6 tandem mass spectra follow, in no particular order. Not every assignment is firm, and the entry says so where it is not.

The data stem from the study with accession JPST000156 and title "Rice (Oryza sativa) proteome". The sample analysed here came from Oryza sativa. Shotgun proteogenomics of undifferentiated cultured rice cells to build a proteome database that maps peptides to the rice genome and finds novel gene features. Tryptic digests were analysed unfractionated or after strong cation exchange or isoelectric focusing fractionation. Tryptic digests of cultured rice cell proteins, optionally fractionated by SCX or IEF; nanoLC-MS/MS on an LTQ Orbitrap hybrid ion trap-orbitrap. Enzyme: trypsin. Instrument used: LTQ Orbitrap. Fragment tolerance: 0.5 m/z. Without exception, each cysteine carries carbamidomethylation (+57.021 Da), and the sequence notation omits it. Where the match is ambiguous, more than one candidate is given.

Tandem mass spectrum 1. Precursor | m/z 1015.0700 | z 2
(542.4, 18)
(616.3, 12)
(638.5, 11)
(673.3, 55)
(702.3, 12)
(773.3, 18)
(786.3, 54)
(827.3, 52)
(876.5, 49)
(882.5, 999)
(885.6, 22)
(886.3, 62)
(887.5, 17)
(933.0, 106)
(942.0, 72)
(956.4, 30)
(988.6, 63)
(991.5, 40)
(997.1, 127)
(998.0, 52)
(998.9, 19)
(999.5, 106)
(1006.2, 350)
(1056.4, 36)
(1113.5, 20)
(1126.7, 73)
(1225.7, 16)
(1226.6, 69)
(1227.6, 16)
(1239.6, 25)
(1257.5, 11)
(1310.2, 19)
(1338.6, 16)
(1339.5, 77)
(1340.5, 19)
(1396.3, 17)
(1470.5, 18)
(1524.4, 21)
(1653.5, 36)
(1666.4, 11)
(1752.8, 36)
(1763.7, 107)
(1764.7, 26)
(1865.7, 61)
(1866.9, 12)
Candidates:
#1 QHPPVCAILGGILGQEVIK [confident]
Intensity explained: 78%
Fragment assignments: y17++ at 882.5; parent-H2O++ at 1006.2; y17 at 1763.7; b18-H2O++ at 933.0; b9-NH3 at 999.5; b13-NH3 at 1339.5; y11 at 1126.7; b12-NH3 at 1226.6; b8-NH3 at 886.3; b18-NH3 at 1865.7; y6 at 673.3; y7 at 786.3; b10-NH3 at 1056.4; b16-NH3 at 1653.5; b17-NH3 at 1752.8; y9 at 956.4; y17 isotope at 1764.7; y12 at 1239.6; b13-NH3 isotope at 1340.5; b8-NH3 isotope at 887.5; b13-H2O at 1338.6; b12-NH3 isotope at 1227.6; b18-NH3 isotope at 1866.9; y5 at 616.3

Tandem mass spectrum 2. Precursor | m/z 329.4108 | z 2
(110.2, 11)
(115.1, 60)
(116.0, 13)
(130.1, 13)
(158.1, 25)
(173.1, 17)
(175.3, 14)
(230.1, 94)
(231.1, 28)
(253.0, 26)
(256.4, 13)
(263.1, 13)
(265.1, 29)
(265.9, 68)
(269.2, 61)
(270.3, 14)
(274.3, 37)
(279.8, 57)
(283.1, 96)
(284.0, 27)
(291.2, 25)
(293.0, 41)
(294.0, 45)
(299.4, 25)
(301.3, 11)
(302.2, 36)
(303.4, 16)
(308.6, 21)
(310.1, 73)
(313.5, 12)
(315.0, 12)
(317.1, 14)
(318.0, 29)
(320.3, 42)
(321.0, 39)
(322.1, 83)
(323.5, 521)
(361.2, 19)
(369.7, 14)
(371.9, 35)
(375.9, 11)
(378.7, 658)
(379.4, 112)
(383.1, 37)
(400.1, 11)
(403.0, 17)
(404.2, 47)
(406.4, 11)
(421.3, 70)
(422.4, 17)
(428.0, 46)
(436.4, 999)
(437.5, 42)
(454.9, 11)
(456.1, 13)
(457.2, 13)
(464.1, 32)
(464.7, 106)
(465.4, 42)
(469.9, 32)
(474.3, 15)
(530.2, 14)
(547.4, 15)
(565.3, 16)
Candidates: not identified

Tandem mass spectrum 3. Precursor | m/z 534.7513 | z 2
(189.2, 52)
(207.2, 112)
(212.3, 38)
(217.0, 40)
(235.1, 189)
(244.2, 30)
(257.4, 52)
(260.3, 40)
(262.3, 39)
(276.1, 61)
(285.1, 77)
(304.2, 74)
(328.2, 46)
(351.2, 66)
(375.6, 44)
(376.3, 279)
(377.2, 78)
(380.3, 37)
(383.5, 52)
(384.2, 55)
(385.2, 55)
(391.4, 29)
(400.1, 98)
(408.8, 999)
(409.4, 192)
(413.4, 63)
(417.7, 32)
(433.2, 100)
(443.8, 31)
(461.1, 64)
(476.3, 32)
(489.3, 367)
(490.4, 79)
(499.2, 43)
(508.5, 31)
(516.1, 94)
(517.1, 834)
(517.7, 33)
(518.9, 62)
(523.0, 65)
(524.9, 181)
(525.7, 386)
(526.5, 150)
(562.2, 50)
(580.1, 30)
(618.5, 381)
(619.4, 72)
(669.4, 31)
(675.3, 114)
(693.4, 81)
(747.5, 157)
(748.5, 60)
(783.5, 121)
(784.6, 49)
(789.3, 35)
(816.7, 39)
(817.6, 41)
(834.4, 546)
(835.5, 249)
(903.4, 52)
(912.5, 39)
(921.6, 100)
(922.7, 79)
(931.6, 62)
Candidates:
#1 FSSEEINSR [confident]
Intensity explained: 59%
Fragment assignments: y7-H2O++ at 408.8; y7 at 834.4; parent-H2O++ at 525.7; y5 at 618.5; y4 at 489.3; y3 at 376.3; y7 isotope at 835.5; b2 at 235.1; y6 at 747.5; b6-H2O at 675.3; a2 at 207.2; y8 at 921.6; b4-H2O at 433.2; b6 at 693.4; y4 isotope at 490.4; y3 isotope at 377.2; b3-H2O at 304.2; y5 isotope at 619.4; y6 isotope at 748.5; y8-H2O at 903.4; b5-H2O at 562.2; y2 at 262.3; y7++ at 417.7; y2-H2O at 244.2

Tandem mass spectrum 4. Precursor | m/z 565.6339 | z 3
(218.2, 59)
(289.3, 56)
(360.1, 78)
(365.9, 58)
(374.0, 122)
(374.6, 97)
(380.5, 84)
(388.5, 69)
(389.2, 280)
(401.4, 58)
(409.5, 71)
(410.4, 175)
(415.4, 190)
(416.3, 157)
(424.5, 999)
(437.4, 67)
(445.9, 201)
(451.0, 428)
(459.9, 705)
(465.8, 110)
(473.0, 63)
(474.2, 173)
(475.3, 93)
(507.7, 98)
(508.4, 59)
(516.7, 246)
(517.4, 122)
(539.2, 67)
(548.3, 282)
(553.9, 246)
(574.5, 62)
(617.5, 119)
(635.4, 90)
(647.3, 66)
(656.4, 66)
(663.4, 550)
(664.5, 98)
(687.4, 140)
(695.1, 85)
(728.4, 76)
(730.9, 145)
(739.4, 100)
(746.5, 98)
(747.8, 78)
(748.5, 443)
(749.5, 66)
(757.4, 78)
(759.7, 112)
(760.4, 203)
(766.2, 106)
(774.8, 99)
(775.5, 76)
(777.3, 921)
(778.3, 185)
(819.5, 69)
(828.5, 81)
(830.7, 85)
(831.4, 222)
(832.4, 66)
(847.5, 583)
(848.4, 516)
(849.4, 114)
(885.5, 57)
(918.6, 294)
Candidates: unknown

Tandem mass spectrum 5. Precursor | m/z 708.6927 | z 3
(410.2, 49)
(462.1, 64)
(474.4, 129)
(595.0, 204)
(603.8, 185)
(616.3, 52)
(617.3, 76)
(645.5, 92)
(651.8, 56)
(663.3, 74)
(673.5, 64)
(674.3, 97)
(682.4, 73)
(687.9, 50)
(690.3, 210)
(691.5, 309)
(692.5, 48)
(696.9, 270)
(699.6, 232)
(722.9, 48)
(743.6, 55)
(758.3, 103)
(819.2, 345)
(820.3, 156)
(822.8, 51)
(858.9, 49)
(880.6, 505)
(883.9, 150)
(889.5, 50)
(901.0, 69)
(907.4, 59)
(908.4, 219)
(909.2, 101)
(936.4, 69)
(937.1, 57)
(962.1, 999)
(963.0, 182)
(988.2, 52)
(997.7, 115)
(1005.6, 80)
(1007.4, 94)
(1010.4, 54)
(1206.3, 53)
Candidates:
#1 NSYDEILTGLAKPGGGAEFGK [probable]
Intensity explained: 49%
Fragment assignments: y19++ at 962.1; y18++ at 880.6; y9 at 819.2; a8 at 908.4; y13++ at 595.0; y9 isotope at 820.3; y10++ at 474.4; y16++ at 758.3; y14++ at 645.5; y20++ at 1005.6; b8 at 936.4; y9++ at 410.2

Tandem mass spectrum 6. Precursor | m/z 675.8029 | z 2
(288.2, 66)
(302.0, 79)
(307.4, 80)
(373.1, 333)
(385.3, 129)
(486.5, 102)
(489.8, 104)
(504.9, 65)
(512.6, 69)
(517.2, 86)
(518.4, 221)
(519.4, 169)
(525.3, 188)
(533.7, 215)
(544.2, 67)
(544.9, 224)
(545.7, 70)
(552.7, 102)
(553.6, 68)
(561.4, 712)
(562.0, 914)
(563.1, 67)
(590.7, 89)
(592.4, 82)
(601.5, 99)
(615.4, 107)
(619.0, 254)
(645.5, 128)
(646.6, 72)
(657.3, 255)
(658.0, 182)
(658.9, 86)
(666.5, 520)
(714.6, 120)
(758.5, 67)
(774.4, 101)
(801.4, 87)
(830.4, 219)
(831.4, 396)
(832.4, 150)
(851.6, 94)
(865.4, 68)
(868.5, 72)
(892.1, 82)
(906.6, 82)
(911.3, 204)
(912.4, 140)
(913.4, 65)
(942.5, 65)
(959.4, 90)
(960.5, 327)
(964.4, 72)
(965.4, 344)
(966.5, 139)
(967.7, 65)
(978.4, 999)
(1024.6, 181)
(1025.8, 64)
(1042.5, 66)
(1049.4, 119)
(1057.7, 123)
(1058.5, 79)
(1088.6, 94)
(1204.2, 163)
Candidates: no peptide assigned